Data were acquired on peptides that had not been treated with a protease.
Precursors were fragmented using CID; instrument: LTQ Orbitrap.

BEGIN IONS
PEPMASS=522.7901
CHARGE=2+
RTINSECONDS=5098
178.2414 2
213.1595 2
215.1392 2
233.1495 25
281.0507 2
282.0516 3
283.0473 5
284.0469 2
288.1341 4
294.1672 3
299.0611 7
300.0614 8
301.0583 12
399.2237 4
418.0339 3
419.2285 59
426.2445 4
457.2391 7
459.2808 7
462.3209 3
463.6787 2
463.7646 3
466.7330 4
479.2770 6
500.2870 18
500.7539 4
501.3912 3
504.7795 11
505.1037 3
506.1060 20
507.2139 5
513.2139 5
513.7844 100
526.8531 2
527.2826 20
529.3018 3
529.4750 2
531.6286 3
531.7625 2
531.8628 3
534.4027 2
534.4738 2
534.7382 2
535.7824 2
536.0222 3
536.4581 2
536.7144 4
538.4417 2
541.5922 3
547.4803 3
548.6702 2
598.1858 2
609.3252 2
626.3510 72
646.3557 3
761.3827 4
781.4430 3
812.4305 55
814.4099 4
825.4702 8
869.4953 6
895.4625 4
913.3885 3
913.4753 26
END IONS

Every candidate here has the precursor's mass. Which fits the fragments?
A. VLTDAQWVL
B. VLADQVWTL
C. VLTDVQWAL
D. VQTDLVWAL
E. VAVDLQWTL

Candidate B, VLADQVWTL.

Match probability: 0.99
Fragment ions: 213.1595 -> b2 | 215.1392 -> y2-18 | 233.1495 -> y2 | 288.1341 -> internal-WT | 399.2237 -> b4 | 419.2285 -> y3 | 500.2870 -> y4-18 | 513.7844 -> precursor-18^2 | 527.2826 -> b5 | 609.3252 -> b6-17 | 626.3510 -> b6 | 646.3557 -> y5 | 761.3827 -> y6 | 812.4305 -> b7 | 814.4099 -> y7-18 | 895.4625 -> b8-18 | 913.4753 -> b8